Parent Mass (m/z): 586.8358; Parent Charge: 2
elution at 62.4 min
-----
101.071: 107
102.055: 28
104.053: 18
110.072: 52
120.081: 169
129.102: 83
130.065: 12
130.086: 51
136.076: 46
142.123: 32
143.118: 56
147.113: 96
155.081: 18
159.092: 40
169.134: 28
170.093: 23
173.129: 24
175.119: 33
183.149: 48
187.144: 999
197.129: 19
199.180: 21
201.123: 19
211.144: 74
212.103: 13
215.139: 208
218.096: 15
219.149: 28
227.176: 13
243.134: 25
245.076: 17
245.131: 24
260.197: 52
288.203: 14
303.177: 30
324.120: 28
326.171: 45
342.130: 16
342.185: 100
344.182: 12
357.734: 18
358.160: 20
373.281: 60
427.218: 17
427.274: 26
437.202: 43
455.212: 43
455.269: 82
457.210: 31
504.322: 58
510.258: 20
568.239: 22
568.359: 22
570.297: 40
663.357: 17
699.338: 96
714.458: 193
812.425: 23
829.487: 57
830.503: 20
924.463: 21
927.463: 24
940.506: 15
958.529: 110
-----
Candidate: TLEDPLMLIK
Estimated confidence: 99%
Mods: none | Molecular formula: C53H93N11O16S | Monoisotopic mass: 1171.6522 Da | Precursor error: +4.1 ppm | Cleavages seen: 7 of 9 | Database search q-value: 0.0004 | Protein: Cwc25 (Cwc25, Q9VQF5) | Protein positions: 152-161 | Precursor neutral mass: 1171.657 Da | Order not fixed by the main ion series: T1-L2, P5-L6
Fragment ions: y1+ (147.113), y2+ (260.197), y3+ (373.281), y4+ (504.322), y6+ (714.458), y6++ (357.734), y7+ (829.487), y8+ (958.529), b2+ (215.139), b3+ (344.182), y1-H2O+ (129.102), y1-NH3+ (130.086), b2-H2O+ (197.129), b3-H2O+ (326.171), a2+ (187.144), internal PL-CO (183.149), internal LI-CO (199.180), internal PL (211.144), internal LI (227.176), internal LE (243.134), internal ED (245.076), internal LM (245.131), internal EDP-H2O (324.120), internal EDP (342.130), internal PLM (342.185), internal LED (358.160), internal LEDP (455.212), internal PLML (455.269), internal DPLM (457.210), immonium E (102.055), immonium M (104.053)

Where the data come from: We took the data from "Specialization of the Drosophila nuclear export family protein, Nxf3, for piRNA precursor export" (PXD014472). organism=Drosophila melanogaster. Experimental condition: strain: w1118; material: ovary; genotype: wild type (control); time: 3-5 days old; treatment: Nxf3 immunoprecipitation; extract: anti-Nxf3 immunoprecipitate, on-bead trypsin digest. Cleavage enzyme: trypsin. The measurements used Q Exactive HF as the mass spectrometer and HCD for fragmentation.